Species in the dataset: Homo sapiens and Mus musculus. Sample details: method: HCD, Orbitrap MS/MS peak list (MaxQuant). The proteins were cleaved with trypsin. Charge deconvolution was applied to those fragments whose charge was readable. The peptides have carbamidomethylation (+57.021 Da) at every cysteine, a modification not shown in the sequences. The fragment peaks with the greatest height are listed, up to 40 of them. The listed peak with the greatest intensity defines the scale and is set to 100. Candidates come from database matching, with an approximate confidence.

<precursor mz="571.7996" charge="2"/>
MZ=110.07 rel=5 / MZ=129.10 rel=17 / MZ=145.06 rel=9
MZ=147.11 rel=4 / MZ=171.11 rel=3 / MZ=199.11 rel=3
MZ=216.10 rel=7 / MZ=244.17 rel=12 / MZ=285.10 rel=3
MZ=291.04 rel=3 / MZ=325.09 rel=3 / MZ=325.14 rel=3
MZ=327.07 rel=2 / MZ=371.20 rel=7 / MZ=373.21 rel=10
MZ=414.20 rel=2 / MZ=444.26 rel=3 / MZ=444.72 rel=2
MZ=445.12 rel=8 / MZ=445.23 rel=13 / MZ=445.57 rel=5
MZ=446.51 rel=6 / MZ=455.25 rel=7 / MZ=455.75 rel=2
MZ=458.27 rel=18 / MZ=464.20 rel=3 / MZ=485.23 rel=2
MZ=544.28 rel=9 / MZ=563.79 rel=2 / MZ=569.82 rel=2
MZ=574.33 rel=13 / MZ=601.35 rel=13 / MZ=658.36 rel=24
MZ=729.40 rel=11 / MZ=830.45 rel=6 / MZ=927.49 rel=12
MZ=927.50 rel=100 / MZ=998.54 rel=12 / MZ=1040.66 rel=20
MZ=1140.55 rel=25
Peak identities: {"y1 +K": 147.11, "y6": 601.35, "y7 +G": 658.36, "y8 +A": 729.40, "y9 +T": 830.45, "y10 +P": 927.50, "y11 +A": 998.54, "b2 +SG": 145.06, "b3 +A": 216.10, "b5 +PT": 414.20, "y1-H2O": 129.10, "y10-H2O++": 455.25, "y10-NH3++": 455.75, "PT-CO internal": 171.11, "PT internal": 199.11}
Likeliest peptide: SGAPTAGPGSRGK, 99%
PTMs: none
Molecular formula: C46H79N17O17
Matched intensity: 54%
Species: Mus musculus
Measured neutral mass: 1141.585 Da